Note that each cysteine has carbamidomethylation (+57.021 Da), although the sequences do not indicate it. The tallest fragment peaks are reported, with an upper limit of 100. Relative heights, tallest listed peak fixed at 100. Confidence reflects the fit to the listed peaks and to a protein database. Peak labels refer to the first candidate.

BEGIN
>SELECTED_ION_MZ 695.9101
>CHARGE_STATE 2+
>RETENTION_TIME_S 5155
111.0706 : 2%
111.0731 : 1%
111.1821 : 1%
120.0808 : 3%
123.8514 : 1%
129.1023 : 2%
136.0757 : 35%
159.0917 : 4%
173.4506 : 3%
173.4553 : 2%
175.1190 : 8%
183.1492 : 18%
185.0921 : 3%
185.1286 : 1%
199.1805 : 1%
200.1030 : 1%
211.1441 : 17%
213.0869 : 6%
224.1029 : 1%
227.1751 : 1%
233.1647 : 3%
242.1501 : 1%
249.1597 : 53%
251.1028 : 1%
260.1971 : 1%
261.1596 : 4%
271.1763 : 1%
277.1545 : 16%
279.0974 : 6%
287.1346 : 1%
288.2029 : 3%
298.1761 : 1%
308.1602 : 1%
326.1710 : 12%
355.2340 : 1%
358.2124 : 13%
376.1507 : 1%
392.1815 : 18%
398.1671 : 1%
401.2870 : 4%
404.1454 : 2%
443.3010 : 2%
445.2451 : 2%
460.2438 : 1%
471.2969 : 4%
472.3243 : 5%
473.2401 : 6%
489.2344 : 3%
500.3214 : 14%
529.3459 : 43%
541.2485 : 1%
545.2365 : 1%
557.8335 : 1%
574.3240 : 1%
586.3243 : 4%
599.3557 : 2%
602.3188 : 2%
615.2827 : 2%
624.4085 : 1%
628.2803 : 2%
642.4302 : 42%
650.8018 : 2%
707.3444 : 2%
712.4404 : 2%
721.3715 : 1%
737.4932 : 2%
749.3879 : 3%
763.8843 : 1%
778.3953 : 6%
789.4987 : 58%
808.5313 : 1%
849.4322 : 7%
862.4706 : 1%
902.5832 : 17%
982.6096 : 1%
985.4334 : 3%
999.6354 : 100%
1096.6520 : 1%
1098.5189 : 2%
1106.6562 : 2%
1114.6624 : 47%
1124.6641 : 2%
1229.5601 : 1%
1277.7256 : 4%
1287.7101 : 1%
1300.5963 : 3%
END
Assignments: 175.1190: y1, 288.2029: y2, 401.2870: y3, 472.3243: y4, 529.3459: y5, 642.4302: y6, 789.4987: y7, 902.5832: y8, 999.6354: y9, 500.3214: y9^2, 1114.6624: y10, 557.8335: y10^2, 1277.7256: y11, 277.1545: b2, 392.1815: b3, 489.2344: b4, 602.3188: b5, 749.3879: b6, 862.4706: b7, 271.1763: y2-17, 982.6096: y9-17, 1096.6520: y10-18, 249.1597: a2, 574.3240: a5, 183.1492: internal-PL-28, 185.0921: internal-DP-28, 185.1286: internal-AL, 199.1805: internal-LI-28, 211.1441: internal-PL, 213.0869: internal-DP, 227.1751: internal-LI, 233.1647: internal-LF-28, 242.1501: internal-LGA, 251.1028: internal-YD-28, 261.1596: internal-LF, 279.0974: internal-YD, 326.1710: internal-DPL, 355.2340: internal-LGAL, 358.2124: internal-PLF, 376.1507: internal-YDP, 471.2969: internal-PLFL, 473.2401: internal-DPLF, 599.3557: internal-PLFLGA, 120.0808: imm. F, 136.0757: imm. Y
Putative IDs: {"LYDPLFLGALIR": "confident"}
Modifications: none | Molecular formula: C68H107N15O16 | Theoretical neutral mass: 1389.8020 Da | Cleavages seen: 11 of 11 | Species: Sulfurospirillum multivorans

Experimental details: Organisms in this study: Sulfurospirillum multivorans and Sulfurospirillum cavolei NBRC 109482. Sample conditions: material: cells; extract: crude extract, short SDS gel cleanup. Enzyme used for proteolysis: trypsin. Setup: Orbitrap Fusion, HCD.